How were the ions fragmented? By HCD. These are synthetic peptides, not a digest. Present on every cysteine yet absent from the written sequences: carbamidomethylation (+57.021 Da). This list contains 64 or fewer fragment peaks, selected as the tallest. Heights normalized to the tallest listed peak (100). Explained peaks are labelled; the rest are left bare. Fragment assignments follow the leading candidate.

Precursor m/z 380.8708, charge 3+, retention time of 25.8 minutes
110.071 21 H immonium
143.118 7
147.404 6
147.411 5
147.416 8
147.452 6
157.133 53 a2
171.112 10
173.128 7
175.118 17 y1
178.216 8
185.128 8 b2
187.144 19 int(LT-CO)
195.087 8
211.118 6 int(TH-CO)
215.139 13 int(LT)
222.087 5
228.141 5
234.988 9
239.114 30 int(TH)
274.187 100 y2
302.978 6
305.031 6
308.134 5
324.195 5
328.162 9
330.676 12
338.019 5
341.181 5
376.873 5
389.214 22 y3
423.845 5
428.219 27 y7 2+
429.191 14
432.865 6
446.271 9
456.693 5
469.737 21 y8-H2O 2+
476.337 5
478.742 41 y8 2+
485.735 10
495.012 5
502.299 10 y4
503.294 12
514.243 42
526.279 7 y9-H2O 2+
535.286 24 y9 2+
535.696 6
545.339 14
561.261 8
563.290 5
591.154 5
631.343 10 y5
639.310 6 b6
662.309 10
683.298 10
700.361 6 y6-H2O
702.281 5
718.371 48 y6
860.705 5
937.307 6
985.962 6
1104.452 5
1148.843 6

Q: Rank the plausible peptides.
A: ALTHSELDVR
Certainty: confident, 99%

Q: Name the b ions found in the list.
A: b2 and b6.

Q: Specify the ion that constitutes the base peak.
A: The ion y2 gives the peak at m/z 274.187; it corresponds to the last 2 residues (VR), charge 1+.

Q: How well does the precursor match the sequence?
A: The computed m/z is 380.8718; the error is therefore -2.6 ppm.